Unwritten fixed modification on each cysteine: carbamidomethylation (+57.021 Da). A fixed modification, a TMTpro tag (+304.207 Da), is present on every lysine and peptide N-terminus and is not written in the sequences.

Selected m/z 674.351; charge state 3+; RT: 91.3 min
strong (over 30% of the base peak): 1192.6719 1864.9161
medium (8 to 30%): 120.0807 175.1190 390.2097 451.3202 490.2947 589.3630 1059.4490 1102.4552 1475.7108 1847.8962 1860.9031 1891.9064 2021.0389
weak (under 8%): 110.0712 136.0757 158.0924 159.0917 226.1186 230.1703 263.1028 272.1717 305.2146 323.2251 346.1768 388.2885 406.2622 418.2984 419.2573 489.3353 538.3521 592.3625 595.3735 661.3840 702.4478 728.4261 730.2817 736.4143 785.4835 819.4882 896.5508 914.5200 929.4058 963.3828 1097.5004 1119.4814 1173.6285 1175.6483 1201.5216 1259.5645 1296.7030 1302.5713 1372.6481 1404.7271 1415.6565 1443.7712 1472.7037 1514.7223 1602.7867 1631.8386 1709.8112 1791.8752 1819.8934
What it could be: {"NAVITVPAYFNDSQR + a sodium ion in place of a proton (+21.982 Da) (site open)": 0.90}
Precursor neutral mass: 2020.031 Da
Peak identities: y3 at 390.2097 | precursor at 2021.0389 | y1 at 175.1190 | Imm-F at 120.0807 | b3 at 589.3630 | y9-NH3 at 1102.4552 | b2 at 490.2947 | intact tag at 305.2146 | Imm-Y at 136.0757 | y11-NH3 at 1302.5713 | y9 at 1119.4814 | y12-NH3 at 1415.6565 | b5-H2O at 785.4835 | b4 at 702.4478 | b1 at 419.2573 | y14 at 1602.7867 | b12 at 1631.8386 | y1-NH3 at 158.0924 | int(PAYFND(na)) at 730.2817 | y13-NH3 at 1514.7223 | y10-NH3 at 1201.5216

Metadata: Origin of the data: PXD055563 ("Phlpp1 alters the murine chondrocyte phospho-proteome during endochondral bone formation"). Species sampled: Mus musculus. Sample conditions: material: chondrocytes; extract: total protein (unenriched); fraction: 08. The enzyme used for digestion was trypsin. The instrument was Orbitrap Fusion Lumos.